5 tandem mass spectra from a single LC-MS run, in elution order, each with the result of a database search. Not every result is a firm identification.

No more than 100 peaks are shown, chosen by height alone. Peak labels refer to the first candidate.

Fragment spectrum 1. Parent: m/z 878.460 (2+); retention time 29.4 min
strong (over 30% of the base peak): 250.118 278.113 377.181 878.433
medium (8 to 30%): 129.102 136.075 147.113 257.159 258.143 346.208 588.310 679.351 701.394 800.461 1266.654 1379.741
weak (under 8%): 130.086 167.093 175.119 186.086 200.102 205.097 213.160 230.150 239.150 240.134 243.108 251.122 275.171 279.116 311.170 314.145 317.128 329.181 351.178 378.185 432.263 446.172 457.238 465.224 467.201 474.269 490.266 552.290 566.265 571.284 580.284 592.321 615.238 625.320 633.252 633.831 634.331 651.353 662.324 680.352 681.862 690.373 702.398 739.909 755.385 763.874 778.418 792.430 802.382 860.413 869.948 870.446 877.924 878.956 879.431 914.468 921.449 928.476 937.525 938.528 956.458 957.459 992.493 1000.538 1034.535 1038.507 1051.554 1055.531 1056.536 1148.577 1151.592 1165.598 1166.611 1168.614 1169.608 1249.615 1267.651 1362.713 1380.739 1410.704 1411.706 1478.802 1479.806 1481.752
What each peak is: y1 (147.113); y2 (275.171); y3 (346.208); y4 (474.269); y5 (588.310); y6 (701.394); y7 (800.461); y8 (937.525); y9 (1051.554); y10 (1165.598); y11 (1266.654); y11++ (633.831); y12 (1379.741); y12++ (690.373); y13 (1478.802); y13++ (739.909); b2 (278.113); b3 (377.181); b4 (490.266); b8 (956.458); b9 (1055.531); b10 (1168.614); b12 (1410.704); b13 (1481.752); y1-H2O (129.102); y1-NH3 (130.086); y2-H2O (257.159); y2-NH3 (258.143); y3-NH3 (329.181); y4-NH3 (457.238); y5-NH3 (571.284); y9-NH3 (1034.535); y10-NH3 (1148.577); y11-NH3 (1249.615); y11-NH3++ (625.320); y12-NH3 (1362.713); y12-NH3++ (681.862); b7-NH3 (802.382); b9-NH3 (1038.507); b10-NH3 (1151.592); a2 (250.118); precursor-NH3++ (869.948); internal-QA (200.102); internal-VL (213.160); internal-NQ (243.108); internal-NQA (314.145); internal-NHV (351.178); internal-TNNH (467.201); Y immonium (136.075); a2 isotope (251.122); b2 isotope (279.116); b3 isotope (378.185); y11++ isotope (634.331); y6 isotope (702.398); precursor-NH3++ isotope (870.446); y8 isotope (938.528); b8 isotope (957.459); b9 isotope (1056.536); b10 isotope (1169.608); y11 isotope (1267.651); y12 isotope (1380.739); b12 isotope (1411.706); y13 isotope (1479.806)
Sequence: (cam)-GYVLTNNHVINQAQK 70%; else something unlisted 30%
Neutral mass: 1754.905 Da

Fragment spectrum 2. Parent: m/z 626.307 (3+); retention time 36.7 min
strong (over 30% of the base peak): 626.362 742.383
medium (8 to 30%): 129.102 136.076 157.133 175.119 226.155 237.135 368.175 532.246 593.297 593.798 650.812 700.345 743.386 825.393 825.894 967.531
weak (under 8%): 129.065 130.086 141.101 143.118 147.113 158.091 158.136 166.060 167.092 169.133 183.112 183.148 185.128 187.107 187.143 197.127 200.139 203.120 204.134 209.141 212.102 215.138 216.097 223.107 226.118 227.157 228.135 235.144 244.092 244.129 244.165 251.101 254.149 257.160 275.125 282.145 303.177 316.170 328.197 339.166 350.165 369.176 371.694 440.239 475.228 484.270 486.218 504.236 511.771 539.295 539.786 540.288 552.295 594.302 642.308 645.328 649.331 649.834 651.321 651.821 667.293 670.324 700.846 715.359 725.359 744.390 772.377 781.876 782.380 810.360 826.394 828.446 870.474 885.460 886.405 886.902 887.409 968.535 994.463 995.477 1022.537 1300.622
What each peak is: y1 (175.119); y2 (303.177); y3 (440.239); y5 (715.359); y6 (828.446); y7++ (511.771); y8++ (593.297); y9 (1300.622); y9++ (650.812); y10++ (700.345); y11++ (781.876); y12++ (825.393); b2 (129.065); b3 (228.135); y1-NH3 (158.091); a3 (200.139); internal-GVS-H2O (226.118); internal-GVS (244.129); Y immonium (136.076); y8++ isotope (593.798); y8++ 2nd isotope (594.302); y10++ isotope (700.846); y11++ isotope (782.380); y12++ isotope (825.894); y12++ 2nd isotope (826.394)
Sequence: AGVSYVDYH(cam)IQFHQR 75%; else something unlisted 25%
Neutral mass: 1875.899 Da

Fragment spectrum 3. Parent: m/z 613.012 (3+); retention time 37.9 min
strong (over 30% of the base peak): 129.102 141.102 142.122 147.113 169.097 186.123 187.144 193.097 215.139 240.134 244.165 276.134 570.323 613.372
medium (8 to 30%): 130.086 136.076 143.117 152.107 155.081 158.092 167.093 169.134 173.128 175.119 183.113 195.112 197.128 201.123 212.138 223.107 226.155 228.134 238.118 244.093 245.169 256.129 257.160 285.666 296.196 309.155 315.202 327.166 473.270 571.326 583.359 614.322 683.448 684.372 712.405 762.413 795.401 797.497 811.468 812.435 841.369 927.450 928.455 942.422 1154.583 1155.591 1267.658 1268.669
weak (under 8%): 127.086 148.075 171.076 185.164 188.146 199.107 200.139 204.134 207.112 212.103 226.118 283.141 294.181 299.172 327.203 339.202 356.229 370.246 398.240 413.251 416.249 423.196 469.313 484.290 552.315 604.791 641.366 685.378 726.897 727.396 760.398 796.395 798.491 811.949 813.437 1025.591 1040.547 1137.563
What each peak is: y1 (147.113); y2 (244.165); y3 (315.202); y4 (416.249); y5 (473.270); y6 (570.323); y6++ (285.666); y7 (684.372); y8 (812.435); y9 (927.450); y10 (1040.547); y11 (1154.583); y12 (1267.658); y13++ (726.897); y14++ (762.413); y15++ (811.949); b2 (215.139); b6 (683.448); b7 (797.497); b9 (1025.591); y1-H2O (129.102); y1-NH3 (130.086); y2-H2O (226.155); y4-H2O (398.240); y5-H2O++ (228.134); y6-H2O (552.315); y8-NH3 (795.401); y11-NH3 (1137.563); b2-H2O (197.128); b3-H2O (296.196); a2 (187.144); internal-PG-CO (127.086); internal-AP-CO (141.102); internal-PG (155.081); internal-AP (169.097); internal-TV-CO (173.128); internal-TV-H2O (183.113); internal-TV (201.123); internal-NP (212.103); internal-PGT-H2O (238.118); internal-DQ (244.093); internal-PGT (256.129); internal-AK(cam) (257.160); internal-PGTA (327.166); internal-VAK(cam) (356.229); internal-AK(cam)L (370.246); internal-K(cam)LN (413.251); internal-VAK(cam)L (469.313); internal-AK(cam)LN (484.290); a2 isotope (188.146); y2 isotope (245.169); y6 isotope (571.326); y7 isotope (685.378); y13++ isotope (727.396); y8 isotope (813.437); y9 isotope (928.455); y11 isotope (1155.591); y12 isotope (1268.669)
Sequence: LTVAK(cam)LNIDQNPGTAPK 90%
Elemental formula: C80H137N23O26 | Protein match: Thioredoxin 1 (trxA, P0AA27) | Neutral mass: 1836.014 Da | Residues the ladder does not order: L1-T2

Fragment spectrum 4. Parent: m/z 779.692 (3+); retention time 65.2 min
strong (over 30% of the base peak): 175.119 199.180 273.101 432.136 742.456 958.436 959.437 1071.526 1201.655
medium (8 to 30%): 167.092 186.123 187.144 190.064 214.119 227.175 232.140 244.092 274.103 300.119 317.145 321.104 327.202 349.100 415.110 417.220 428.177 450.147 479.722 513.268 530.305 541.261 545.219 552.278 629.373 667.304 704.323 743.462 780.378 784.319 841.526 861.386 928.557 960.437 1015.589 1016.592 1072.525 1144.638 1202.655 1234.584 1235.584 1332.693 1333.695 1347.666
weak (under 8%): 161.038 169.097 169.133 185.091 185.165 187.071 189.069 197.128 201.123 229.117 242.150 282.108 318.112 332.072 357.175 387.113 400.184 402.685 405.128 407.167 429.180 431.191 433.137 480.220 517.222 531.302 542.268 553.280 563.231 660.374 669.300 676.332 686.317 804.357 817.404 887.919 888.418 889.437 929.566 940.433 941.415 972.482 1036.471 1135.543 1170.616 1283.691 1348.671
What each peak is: y1 (175.119); y4 (552.278); y5 (667.304); y6 (804.357); y6++ (402.685); y7 (861.386); y7++ (431.191); y8 (958.436); y8++ (479.722); y9 (1071.526); y10 (1234.584); y11 (1347.666); y15++ (887.919); b2 (349.100); b3 (450.147); b4 (563.231); y8-H2O (940.433); y8-NH3 (941.415); b3-H2O (432.136); b4-H2O (545.219); a1 (190.064); a2 (321.104); internal-PSD-H2O (282.108); internal-PSD (300.119); internal-DQL (357.175); internal-PGHD (407.167); internal-PSDQ (428.177); internal-PSDQL (541.261); internal-PGHDYV (669.300); internal-PSDQLY (704.323); internal-PSDQ isotope (429.180); b3-H2O isotope (433.137); y8++ isotope (480.220); internal-PSDQL isotope (542.268); y4 isotope (553.280); y15++ isotope (888.418); y8 isotope (959.437); y8 2nd isotope (960.437); y9 isotope (1072.525); y10 isotope (1235.584); y11 isotope (1348.671)
Sequence: (cam)-C(cam)MTIPSDQLYLPGHDYVDR 80%; else C(cam)M(cam)TIPSDQLYLPGHDYVDR 10%
Protein match: Fructose-bisphosphate aldolase class 1 (fbaB, P0A991) | Neutral mass: 2336.054 Da

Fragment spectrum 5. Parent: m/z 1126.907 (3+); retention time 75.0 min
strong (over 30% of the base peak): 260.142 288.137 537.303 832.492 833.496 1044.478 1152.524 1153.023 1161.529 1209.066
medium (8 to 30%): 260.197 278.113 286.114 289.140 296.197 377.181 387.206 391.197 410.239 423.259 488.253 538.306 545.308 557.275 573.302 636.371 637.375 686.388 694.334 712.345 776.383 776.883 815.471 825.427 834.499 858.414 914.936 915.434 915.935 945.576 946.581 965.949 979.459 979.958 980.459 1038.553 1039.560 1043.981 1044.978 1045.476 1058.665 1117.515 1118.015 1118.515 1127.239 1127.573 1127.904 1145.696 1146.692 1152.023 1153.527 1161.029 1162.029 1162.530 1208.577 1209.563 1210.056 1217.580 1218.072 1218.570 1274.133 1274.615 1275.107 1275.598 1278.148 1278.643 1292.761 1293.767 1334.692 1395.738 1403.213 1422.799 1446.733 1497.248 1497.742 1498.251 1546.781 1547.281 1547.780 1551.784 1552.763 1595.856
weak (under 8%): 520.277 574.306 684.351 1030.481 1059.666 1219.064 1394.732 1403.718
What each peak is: y2 (260.197); y3 (423.259); y4 (537.303); y5 (636.371); y7 (832.492); y8 (945.576); y9 (1058.665); y10 (1145.696); y11 (1292.761); b2 (288.137); b3 (387.206); b4 (488.253); b6 (712.345); b7 (825.427); b9 (1038.553); b14++ (776.383); b16++ (914.936); b17++ (979.459); b18++ (1043.981); b19++ (1117.515); b20++ (1161.029); b21++ (1217.580); y4-NH3 (520.277); y7-NH3 (815.471); b5-H2O (557.275); b6-H2O (694.334); b20-H2O++ (1152.023); b20-NH3++ (1152.524); b21-H2O++ (1208.577); b21-NH3++ (1209.066); a2 (260.142); a6 (684.351); internal-YN (278.113); internal-PVV (296.197); internal-VNY (377.181); internal-NYL (391.197); internal-PVVN (410.239); internal-PVVNY (573.302); internal-PVVNYL (686.388); b2 isotope (289.140); y4 isotope (538.306); internal-PVVNY isotope (574.306); y5 isotope (637.375); b14++ isotope (776.883); y7 isotope (833.496); y7 2nd isotope (834.499); b16++ isotope (915.434); b16++ 2nd isotope (915.935); y8 isotope (946.581); b17++ isotope (979.958); b17++ 2nd isotope (980.459); b9 isotope (1039.560); b18++ isotope (1044.478); b18++ 2nd isotope (1044.978); b18++ 3rd isotope (1045.476); y9 isotope (1059.666); b19++ isotope (1118.015); b19++ 2nd isotope (1118.515); y10 isotope (1146.692); b20-NH3++ isotope (1153.023); b20-NH3++ 2nd isotope (1153.527); b20++ isotope (1161.529); b20++ 2nd isotope (1162.029); b20++ 3rd isotope (1162.530); b21-NH3++ isotope (1209.563); b21-NH3++ 2nd isotope (1210.056); b21++ isotope (1218.072); b21++ 2nd isotope (1218.570); b21++ 3rd isotope (1219.064); y11 isotope (1293.767)
Sequence: (cam)-VMVTSHLGRPTEGEYNEEFSLLPVVNYLK 70%; else something unlisted 30%
Neutral mass: 3377.699 Da

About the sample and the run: Origin (species): Escherichia coli. Proteolysis was carried out with trypsin. The instrument was Q Exactive, and the fragmentation method was HCD.